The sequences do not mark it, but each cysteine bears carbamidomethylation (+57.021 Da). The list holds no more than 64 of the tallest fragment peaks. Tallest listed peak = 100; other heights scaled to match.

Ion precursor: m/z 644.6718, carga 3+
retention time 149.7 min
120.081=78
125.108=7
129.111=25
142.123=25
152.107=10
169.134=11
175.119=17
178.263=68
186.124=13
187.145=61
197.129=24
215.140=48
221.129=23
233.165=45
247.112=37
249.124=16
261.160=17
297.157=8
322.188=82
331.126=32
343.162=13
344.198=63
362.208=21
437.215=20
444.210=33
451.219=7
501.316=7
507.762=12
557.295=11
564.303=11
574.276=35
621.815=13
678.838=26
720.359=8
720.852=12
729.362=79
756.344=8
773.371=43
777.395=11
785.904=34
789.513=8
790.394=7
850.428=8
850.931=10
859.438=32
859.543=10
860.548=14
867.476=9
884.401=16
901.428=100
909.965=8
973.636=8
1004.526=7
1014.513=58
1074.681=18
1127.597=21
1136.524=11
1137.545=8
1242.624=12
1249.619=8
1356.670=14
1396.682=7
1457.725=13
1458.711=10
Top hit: LTFLTNDLIQQAHDFR
Posterior probability: 99%
Formula: C87H134N24O26
Calculated monoisotopic mass: 1930.9901 Da
Bonds covered: 14 of 15
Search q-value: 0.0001
Source protein: Hypothetical conserved protein (RHE_PE00010, Q2K005)
Position in protein: 116-131
Organism: Rhizobium etli
Residues whose order the peaks leave open: Q11-A12
Ion assignments:
120.081=78 "imm F"
125.108=7 "?"
129.111=25 "?"
142.123=25 "?"
152.107=10 "?"
169.134=11 "?"
175.119=17 "y1"
178.263=68 "?"
186.124=13 "?"
187.145=61 "a2"
197.129=24 "b2-H2O"
215.140=48 "b2"
221.129=23 "int(TF-CO)"
233.165=45 "int(FL-CO)"
247.112=37 "?"
249.124=16 "int(TF)"
261.160=17 "int(FL)"
297.157=8 "?"
322.188=82 "y2"
331.126=32 "int(TND)"
343.162=13 "int(NDL)"
344.198=63 "b3-H2O"
362.208=21 "b3"
437.215=20 "y3"
444.210=33 "int(LTND)"
451.219=7 "y7^2"
501.316=7 "?"
507.762=12 "y8^2"
557.295=11 "?"
564.303=11 "y9^2"
574.276=35 "y4"
621.815=13 "y10^2"
678.838=26 "y11^2"
720.359=8 "y12-H2O^2"
720.852=12 "y12-NH3^2"
729.362=79 "y12^2"
756.344=8 "y6-NH3"
773.371=43 "y6"
777.395=11 "y13-NH3^2"
785.904=34 "y13^2"
789.513=8 "?"
790.394=7 "?"
850.428=8 "y14-H2O^2"
850.931=10 "y14-NH3^2"
859.438=32 "y14^2"
859.543=10 "?"
860.548=14 "?"
867.476=9 "?"
884.401=16 "y7-NH3"
901.428=100 "y7"
909.965=8 "y15^2"
973.636=8 "?"
1004.526=7 "?"
1014.513=58 "y8"
1074.681=18 "?"
1127.597=21 "y9"
1136.524=11 "?"
1137.545=8 "?"
1242.624=12 "y10"
1249.619=8 "?"
1356.670=14 "y11"
1396.682=7 "?"
1457.725=13 "y12"
1458.711=10 "?"

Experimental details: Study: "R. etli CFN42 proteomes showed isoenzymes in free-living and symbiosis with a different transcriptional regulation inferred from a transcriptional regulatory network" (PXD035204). The biological source of the sample is Rhizobium etli CFN 42. Sample conditions: strain: CFN42; material: free-living cells; setting: free-living culture; time: 6 h growth; medium: minimal medium with ammonium chloride and succinate. Protease: trypsin. The fragmentation method was HCD, and the measurements were made on LTQ.